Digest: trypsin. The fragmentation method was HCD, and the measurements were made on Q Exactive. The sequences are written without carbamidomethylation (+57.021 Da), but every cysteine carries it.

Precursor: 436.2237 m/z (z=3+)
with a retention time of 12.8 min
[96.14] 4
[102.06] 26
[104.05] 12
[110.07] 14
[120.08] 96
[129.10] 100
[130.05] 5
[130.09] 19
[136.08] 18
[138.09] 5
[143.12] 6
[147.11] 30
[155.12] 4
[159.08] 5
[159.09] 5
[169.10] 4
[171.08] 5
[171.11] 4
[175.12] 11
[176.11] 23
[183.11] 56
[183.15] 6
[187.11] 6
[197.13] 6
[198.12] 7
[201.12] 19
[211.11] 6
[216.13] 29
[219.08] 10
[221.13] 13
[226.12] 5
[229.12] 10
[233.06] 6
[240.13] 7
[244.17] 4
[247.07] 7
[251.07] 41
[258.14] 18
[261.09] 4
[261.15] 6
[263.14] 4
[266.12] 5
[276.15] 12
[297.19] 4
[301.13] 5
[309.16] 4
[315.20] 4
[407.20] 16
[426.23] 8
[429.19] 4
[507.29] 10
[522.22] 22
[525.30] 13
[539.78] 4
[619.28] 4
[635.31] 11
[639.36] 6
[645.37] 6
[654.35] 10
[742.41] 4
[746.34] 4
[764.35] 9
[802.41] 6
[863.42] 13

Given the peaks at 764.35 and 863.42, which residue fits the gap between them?
Taking the difference yields 99.07, in agreement with valine (V), residue mass 99.07.

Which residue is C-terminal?
K, lysine.

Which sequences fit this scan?
EVSKVEIDMEK, secure, 99%

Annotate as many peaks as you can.
147.11	y(1)
276.15	y(2)
407.20	y(3)
522.22	y(4)
635.31	y(5)
764.35	y(6)
863.42	y(7)
539.78	y(9)++
229.12	b(2)
129.10	y(1)-H2O
130.09	y(1)-NH3
258.14	y(2)-H2O
746.34	y(6)-H2O
211.11	b(2)-H2O
426.23	b(4)-H2O
525.30	b(5)-H2O
654.35	b(6)-H2O
102.06	a(1)
201.12	a(2)
297.19	internal-VSK-H2O
315.20	internal-VSK
104.05	imm. M

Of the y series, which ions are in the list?
y1, y2, y3, y4, y5, y6, y7 and y9.

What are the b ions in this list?
b2.